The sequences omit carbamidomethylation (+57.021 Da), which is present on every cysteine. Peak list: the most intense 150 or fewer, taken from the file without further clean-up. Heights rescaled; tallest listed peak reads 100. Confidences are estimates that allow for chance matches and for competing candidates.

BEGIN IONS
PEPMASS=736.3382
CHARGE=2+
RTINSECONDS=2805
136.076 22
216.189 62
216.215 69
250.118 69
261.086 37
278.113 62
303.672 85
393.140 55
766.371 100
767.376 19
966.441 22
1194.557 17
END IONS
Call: NYDIAEPSNYTGK [90%]
Modifications: none
Formula: C64H94N16O24
Monoisotopic mass: 1470.6627 Da
Precursor mass error: -0.6 ppm
Bond coverage: 4 of 12
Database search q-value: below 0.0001
Organism: Streptococcus mutans
Observed mass: 1470.662 Da
Stretches of unproven order: N1-Y2, A5-E6, P7-K13
Peak identities: 766.371 [y7+] | 250.118 [a2+] | 278.113 [b2+] | 393.140 [b3+] | 261.086 [b2-NH3+] | 966.441 [y9+] | 136.076 [Imm-Y] | 767.376 [y7+ isotope] | 1194.557 [y11+]

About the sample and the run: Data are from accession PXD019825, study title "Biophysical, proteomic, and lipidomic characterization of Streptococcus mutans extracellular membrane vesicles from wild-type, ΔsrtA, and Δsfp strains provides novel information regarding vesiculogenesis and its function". The sample was sourced from Streptococcus mutans serotype C. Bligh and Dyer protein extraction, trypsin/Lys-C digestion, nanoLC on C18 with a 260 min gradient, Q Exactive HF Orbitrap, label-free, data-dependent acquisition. Protease: trypsin. The data come from Q Exactive HF.